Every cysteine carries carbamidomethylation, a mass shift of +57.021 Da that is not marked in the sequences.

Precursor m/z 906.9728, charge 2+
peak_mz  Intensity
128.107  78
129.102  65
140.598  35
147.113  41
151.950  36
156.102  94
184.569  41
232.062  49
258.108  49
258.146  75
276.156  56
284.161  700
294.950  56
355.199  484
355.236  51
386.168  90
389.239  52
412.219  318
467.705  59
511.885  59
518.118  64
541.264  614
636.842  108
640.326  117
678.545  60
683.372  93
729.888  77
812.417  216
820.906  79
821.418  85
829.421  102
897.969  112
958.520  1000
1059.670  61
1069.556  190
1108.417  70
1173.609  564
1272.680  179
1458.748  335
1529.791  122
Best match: [Acetyl]-IQAGEVSQPSKEQLEK (99%)
Precursor mass error: +2.5 ppm | Intensity explained: 85% | Backbone bonds with an ion: 10 of 15 | From protein: Partner of Y14 and mago (PYM1, Q9BRP8) | Position in protein: 171-186 | Organism: Homo sapiens
Assigned peaks: y1 147.113; y2 276.156; y3 389.239; y8 958.520; y10 1173.609; y11 1272.680; y11^2+ 636.842; y13 1458.748; y14 1529.791; y15^2+ 829.421; b1 156.102; b2 284.161; b3 355.199; b4 412.219; b5 541.264; b6 640.326; y1-18 129.102; y2-18 258.146; y9-17 1069.556; y15-17^2+ 820.906; a1 128.107; p-18^2+ 897.969; internal EQ 258.108; internal QAGE 386.168; internal PSKEQL 683.372

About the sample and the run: Organism of origin: Homo sapiens. Proteolysis was carried out with trypsin. MS/MS fragmentation: HCD.